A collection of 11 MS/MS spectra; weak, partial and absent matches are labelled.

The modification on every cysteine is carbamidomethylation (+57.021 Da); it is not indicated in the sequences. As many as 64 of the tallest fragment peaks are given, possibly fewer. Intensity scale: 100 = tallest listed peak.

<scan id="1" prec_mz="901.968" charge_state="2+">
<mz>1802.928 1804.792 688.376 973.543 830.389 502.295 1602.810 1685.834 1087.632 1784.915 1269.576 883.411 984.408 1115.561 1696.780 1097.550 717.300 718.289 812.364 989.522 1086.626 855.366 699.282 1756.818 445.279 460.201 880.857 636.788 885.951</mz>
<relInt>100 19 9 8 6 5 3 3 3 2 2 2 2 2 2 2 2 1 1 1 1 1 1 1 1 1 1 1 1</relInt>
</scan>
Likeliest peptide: SLGSDEQIAK[hydroxyisobutyryl]WGQLGK
Match probability: 0.40
Alternative assignments: something else 0.60
Peak labels: y(4) = 445.279, y(5) +G = 502.295, y(6) +W = 688.376, y(8) +AK[hydroxyisobutyryl] = 973.543, y(9) +I = 1086.626, y(14) = 1602.810, b(5) = 460.201, b(7) +EQ = 717.300, b(8) +I = 830.389, b(10) +AK[hydroxyisobutyryl] = 1115.561, b(7)-H2O = 699.282, b(8)-H2O = 812.364, b(9)-H2O = 883.411, b(10)-H2O = 1097.550, parent = 1802.928

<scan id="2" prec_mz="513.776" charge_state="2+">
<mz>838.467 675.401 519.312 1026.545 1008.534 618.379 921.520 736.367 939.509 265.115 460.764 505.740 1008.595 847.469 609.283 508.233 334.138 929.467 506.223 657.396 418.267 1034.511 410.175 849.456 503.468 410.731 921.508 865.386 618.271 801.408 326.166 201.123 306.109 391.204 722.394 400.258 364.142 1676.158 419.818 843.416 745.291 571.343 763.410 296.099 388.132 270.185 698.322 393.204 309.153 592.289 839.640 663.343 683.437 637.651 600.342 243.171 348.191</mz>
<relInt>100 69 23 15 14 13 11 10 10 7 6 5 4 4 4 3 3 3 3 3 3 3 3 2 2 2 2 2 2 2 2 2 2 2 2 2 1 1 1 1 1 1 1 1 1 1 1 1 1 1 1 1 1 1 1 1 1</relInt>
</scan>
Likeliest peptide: STYGVTK[hydroxyisobutyryl]GK
Match probability: 0.70
Alternative assignments: STYGVTKGK[hydroxyisobutyryl] 0.20
The doubt is over which residue is modified.
Peak labels, assuming the first: y(3) +K[hydroxyisobutyryl]GK = 418.267, y(4) +T = 519.312, y(5) +V = 618.379, y(6) +G = 675.401, y(7) +Y = 838.467, y(8) +T = 939.509, b(5) = 508.233, b(6) +T = 609.283, y(6)-H2O = 657.396, y(7)-H2O++ = 410.731, y(8)-H2O = 921.508, b(3)-H2O = 334.138, parent = 1026.545, int VT = 201.123, int TY = 265.115

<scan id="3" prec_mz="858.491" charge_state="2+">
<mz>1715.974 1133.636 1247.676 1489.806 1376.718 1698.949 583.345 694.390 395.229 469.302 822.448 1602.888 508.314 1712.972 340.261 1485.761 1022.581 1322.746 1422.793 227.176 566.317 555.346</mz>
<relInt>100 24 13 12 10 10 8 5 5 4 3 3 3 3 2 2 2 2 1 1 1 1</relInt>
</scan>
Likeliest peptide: ILIENPK[hydroxyisobutyryl]QWLTFK
Match probability: 0.85
Alternative assignments: something else 0.15
Peak labels: y(3) +TFK = 395.229, y(4) +L = 508.314, y(5) +W = 694.390, y(6) +Q = 822.448, y(8) +PK[hydroxyisobutyryl] = 1133.636, y(9) +N = 1247.676, y(10) +E = 1376.718, y(11) +I = 1489.806, y(12) +L = 1602.888, b(2) +IL = 227.176, b(3) +I = 340.261, b(4) +E = 469.302, b(5) +N = 583.345, b(8) +PK[hydroxyisobutyryl]Q = 1022.581, b(11) +WLT = 1422.793, b(5)-NH3 = 566.317, a(5) = 555.346, parent = 1715.974

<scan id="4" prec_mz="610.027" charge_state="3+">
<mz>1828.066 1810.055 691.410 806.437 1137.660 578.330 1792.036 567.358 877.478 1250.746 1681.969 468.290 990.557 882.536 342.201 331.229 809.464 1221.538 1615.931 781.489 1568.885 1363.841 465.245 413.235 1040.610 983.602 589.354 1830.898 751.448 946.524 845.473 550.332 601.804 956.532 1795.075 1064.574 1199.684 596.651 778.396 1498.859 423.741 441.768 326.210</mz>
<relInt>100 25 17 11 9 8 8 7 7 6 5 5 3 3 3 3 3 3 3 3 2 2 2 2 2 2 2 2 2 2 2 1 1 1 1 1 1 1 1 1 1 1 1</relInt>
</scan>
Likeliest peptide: VLDHLIPGTTK[hydroxyisobutyryl]VHALK
Match probability: 0.90
Alternative assignments: n/a
Peak labels: y(3) +ALK = 331.229, y(4) +H = 468.290, y(5) +V = 567.358, y(6) +K[hydroxyisobutyryl] = 781.489, y(7) +T = 882.536, y(7)++ = 441.768, y(8) +T = 983.602, y(9) +G = 1040.610, y(10) +P = 1137.660, y(11) +I = 1250.746, y(12) +L = 1363.841, y(14) +DH = 1615.931, b(4) = 465.245, b(5) +L = 578.330, b(6) +I = 691.410, b(8) +PG = 845.473, b(9) +T = 946.524, b(14) = 1568.885, b(15) +L = 1681.969, y(5)-NH3 = 550.332, parent = 1828.066

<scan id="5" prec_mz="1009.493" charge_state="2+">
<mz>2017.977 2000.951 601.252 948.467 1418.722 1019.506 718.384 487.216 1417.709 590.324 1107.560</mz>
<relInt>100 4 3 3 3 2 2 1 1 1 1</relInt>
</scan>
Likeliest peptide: ATAQDNPK[hydroxyisobutyryl]SATEQSGTGIR
Match probability: 0.40
Alternative assignments: something else 0.60
Peak labels: y(6) = 590.324, y(7) +Q = 718.384, y(9) +TE = 948.467, y(10) +A = 1019.506, y(13) +PK[hydroxyisobutyryl]S = 1417.709, b(5) = 487.216, b(6) +N = 601.252, parent = 2017.977

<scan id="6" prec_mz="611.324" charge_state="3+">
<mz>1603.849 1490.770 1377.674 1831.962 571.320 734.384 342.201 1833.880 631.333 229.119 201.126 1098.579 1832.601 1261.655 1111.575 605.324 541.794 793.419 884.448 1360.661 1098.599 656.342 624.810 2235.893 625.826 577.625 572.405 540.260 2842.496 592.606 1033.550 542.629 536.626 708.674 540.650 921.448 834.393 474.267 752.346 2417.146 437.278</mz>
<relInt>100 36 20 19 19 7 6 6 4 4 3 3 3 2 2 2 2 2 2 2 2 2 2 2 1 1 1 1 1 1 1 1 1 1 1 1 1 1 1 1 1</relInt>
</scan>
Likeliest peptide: DILIEHYK[hydroxyisobutyryl]YPEGIR
Match probability: 0.90
Alternative assignments: n/a
Peak labels: y(4) = 474.267, y(5) +P = 571.320, y(6) +Y = 734.384, y(8) +YK[hydroxyisobutyryl] = 1111.575, y(9)++ +H = 624.810, y(10) +E = 1377.674, y(11) +I = 1490.770, y(12) +L = 1603.849, b(2) +DI = 229.119, b(3) +L = 342.201, b(7) = 884.448, b(8) +K[hydroxyisobutyryl] = 1098.579, b(9) +Y = 1261.655, b(9)++ = 631.333, y(10)-NH3 = 1360.661, y(12)-H2O++ = 793.419, b(4)-H2O = 437.278, a(2) = 201.126, parent-H2O+++ = 605.324, parent = 1831.962

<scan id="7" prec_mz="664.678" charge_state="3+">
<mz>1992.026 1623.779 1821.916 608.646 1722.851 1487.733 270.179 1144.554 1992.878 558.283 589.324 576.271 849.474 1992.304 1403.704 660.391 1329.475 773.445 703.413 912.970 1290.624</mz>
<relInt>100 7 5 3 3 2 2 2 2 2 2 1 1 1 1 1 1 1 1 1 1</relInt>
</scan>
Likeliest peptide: AVVVHWGPCHFLEK[hydroxyisobutyryl]AR
Match probability: 0.35
Alternative assignments: something else 0.65
Peak labels: y(4) = 589.324, y(6) +FL = 849.474, y(12) = 1623.779, y(13) +V = 1722.851, y(14) +V = 1821.916, b(3) +AVV = 270.179, b(11) = 1290.624, b(12) +L = 1403.704, parent = 1992.026

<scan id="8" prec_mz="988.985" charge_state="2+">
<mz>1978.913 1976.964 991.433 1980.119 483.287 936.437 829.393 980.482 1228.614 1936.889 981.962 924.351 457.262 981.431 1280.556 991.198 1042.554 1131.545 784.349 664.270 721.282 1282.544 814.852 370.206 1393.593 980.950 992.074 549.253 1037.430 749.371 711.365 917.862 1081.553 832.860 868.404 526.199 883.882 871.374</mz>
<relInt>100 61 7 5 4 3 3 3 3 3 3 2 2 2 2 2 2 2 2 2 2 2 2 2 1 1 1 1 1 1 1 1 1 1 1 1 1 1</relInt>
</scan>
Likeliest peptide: LQQLK[hydroxyisobutyryl]DETGELSSADEK
Match probability: 0.40
Alternative assignments: something else 0.60
Peak labels: y(5) = 549.253, y(7) +LS = 749.371, y(12) = 1280.556, y(15)++ +QLK[hydroxyisobutyryl] = 868.404, b(3) +LQQ = 370.206, b(4) +L = 483.287, b(8) = 1042.554, b(10) +GE = 1228.614, b(9)-H2O = 1081.553, parent-NH3++ = 980.482, parent = 1976.964

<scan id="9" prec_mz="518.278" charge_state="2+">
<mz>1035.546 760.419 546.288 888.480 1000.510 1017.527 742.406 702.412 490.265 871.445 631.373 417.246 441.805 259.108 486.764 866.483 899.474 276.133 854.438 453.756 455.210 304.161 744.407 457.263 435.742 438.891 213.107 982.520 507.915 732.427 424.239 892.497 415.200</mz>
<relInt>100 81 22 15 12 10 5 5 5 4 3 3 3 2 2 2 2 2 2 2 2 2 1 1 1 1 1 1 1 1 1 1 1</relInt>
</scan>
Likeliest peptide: FQK[hydroxyisobutyryl]ELER
Match probability: 0.90
Alternative assignments: n/a
Peak labels: y(2) +ER = 304.161, y(3) +L = 417.246, y(4) +E = 546.288, y(5) +K[hydroxyisobutyryl] = 760.419, y(6) +Q = 888.480, b(2) +FQ = 276.133, b(3) +K[hydroxyisobutyryl] = 490.265, y(5)-H2O = 742.406, y(6)-NH3 = 871.445, y(6)-H2O++ = 435.742, b(2)-NH3 = 259.108, parent = 1035.546, int K[hydroxyisobutyryl]EL = 457.263

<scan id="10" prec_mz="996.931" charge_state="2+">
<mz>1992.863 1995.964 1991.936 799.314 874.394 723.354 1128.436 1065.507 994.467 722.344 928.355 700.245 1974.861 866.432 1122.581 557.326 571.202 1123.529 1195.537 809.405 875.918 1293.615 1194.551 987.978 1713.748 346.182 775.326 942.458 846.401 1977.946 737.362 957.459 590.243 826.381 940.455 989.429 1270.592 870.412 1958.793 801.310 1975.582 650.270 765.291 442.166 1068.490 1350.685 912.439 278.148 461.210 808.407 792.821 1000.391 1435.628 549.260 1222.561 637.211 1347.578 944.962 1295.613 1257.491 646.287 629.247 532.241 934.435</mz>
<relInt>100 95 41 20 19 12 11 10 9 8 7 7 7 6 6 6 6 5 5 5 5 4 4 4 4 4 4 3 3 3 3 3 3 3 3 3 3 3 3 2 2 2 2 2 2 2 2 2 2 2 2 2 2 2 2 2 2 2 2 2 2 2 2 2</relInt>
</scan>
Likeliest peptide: YDYEEVEAEGANK[hydroxyisobutyryl]MMK
Match probability: 0.60
Alternative assignments: YDYEEVEAEGANKMMK[hydroxyisobutyryl] 0.30
The doubt is over which residue is modified.
Peak labels, assuming the first: y(5) = 737.362, y(6) +A = 808.407, y(8) +EG = 994.467, y(9) +A = 1065.507, y(10) +E = 1194.551, y(11) +V = 1293.615, b(4) = 571.202, b(5) +E = 700.245, b(6) +V = 799.314, b(7) +E = 928.355, b(9) +AE = 1128.436, parent = 1992.863

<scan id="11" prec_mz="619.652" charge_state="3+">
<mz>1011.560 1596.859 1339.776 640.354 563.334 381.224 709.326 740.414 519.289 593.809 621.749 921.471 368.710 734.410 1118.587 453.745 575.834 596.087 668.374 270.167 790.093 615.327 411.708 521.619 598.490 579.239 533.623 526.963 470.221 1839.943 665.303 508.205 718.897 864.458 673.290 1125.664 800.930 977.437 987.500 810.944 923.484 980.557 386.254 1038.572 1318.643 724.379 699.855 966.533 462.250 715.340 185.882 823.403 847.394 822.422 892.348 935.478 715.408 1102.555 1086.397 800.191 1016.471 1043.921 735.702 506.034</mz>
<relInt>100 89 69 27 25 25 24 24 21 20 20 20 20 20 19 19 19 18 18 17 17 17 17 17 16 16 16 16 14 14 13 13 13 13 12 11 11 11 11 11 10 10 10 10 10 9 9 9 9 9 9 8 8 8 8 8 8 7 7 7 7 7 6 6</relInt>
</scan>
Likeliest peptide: EMEEK[hydroxyisobutyryl]ISALTGHLANK
Match probability: 0.35
Alternative assignments: something else 0.65
Peak labels: y(7) = 740.414, y(10) +SAL = 1011.560, y(13)++ +EK[hydroxyisobutyryl]I = 734.410, y(14) +E = 1596.859, y(15)++ +M = 864.458, b(15)-NH3++ = 847.394

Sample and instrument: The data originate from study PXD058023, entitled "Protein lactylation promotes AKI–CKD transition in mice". The biological material was derived from Mus musculus. Digest: trypsin. Data were collected on timsTOF Pro. Peaks come from MaxQuant's processed lists, in which most multiply charged fragments are given as 1+.